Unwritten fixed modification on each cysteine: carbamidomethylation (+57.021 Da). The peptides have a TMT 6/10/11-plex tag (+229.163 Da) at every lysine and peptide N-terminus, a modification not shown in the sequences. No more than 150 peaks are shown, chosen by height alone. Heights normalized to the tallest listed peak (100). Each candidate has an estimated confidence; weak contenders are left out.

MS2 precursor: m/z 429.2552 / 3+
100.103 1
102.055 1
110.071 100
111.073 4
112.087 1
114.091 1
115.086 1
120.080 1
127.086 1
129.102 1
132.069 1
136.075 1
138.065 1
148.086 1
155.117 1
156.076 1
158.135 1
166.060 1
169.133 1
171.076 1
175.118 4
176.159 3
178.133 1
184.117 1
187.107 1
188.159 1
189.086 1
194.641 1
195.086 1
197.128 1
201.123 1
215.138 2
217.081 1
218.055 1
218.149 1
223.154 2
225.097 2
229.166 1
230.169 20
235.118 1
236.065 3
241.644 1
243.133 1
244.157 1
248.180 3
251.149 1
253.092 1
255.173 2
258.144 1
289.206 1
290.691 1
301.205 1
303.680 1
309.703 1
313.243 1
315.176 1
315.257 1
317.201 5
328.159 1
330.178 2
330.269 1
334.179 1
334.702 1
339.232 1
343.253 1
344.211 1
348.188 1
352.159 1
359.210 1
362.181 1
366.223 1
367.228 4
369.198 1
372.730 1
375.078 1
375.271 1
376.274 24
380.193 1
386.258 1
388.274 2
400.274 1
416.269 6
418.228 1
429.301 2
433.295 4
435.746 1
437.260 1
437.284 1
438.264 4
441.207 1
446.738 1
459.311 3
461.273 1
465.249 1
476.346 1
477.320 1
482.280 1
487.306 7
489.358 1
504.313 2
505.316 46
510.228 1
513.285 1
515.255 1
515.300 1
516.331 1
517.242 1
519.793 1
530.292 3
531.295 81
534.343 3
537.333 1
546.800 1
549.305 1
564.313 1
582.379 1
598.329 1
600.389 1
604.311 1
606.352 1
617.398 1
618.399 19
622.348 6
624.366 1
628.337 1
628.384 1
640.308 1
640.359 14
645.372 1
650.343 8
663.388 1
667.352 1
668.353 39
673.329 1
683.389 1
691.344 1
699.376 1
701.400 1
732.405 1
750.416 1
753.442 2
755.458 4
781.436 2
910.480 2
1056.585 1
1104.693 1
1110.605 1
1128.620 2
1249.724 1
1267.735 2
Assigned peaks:
102.055 immonium E
110.071 immonium H
111.073 immonium H isotope
215.138 int. LE-CO
223.154 int. HL-CO
225.097 int. DH-CO
230.169 cleaved tag
243.133 int. LE
244.157 y2-H2O^2
251.149 int. HL
253.092 int. DH
289.206 a1
309.703 y3^2
317.201 b1
352.159 int. VDH
362.181 int. HLE-H2O
376.274 y1
380.193 int. HLE
388.274 a2
416.269 b2
435.746 y5^2
446.738 b6-H2O^2
487.306 y2-H2O
505.316 y2
513.285 b3-H2O
531.295 b3
600.389 y3-H2O
618.399 y3
640.359 a4
650.343 b4-H2O
668.353 b4
753.442 a5
755.458 y4
781.436 b5
910.480 b6
Best candidate: SVDHLEK
Conf.: very high, 99%
Alternative assignments: nothing close
Calculated mass: 1284.7443 Da
Precursor mass error: -0.4 ppm
Intensity explained: 79%
Bond coverage: 6 of 6
Source protein: Protein disulfide-isomerase (NEMVEDRAFT_v1g218982, A7SXD7)
Order not fixed by the main ion series: none

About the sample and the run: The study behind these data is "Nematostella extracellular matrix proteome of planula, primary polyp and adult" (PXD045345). The sample originates from Nematostella vectensis. Sample details: material: decellularized mesoglea (extracellular matrix). Enzymatic digestion was performed using trypsin. What were the spectra measured on? Q Exactive.